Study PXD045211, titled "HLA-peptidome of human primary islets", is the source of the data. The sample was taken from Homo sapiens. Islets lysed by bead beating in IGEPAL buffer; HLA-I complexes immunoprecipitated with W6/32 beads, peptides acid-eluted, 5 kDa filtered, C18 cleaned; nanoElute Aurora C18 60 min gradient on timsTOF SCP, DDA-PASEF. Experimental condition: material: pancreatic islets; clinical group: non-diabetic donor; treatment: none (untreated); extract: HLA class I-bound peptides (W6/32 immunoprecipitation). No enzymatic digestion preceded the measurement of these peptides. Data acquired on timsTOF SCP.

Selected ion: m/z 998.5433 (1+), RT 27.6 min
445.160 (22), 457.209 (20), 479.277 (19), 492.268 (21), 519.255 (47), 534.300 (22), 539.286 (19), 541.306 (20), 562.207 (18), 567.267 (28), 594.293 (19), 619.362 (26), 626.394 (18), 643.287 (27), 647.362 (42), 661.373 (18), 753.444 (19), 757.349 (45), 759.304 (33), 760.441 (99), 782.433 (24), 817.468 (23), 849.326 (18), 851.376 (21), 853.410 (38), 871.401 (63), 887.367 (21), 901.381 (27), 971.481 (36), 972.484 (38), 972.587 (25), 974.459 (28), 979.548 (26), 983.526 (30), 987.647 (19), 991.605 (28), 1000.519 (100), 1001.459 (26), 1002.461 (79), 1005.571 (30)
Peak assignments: 594.293 y6, 661.373 b6, 760.441 b7 +V, 817.468 b8 +G, 853.410 y8-NH3
Match: KLYAGQVGY
Conf.: 99%
Calculated monoisotopic mass: 997.5233 Da
Mass error: +12.8 ppm
Intensity explained: 15%
Bond coverage: 4 of 8
Species: Homo sapiens
Measured neutral mass: 997.536 Da
Stretches of unproven order: K1-Y3, A4-Q6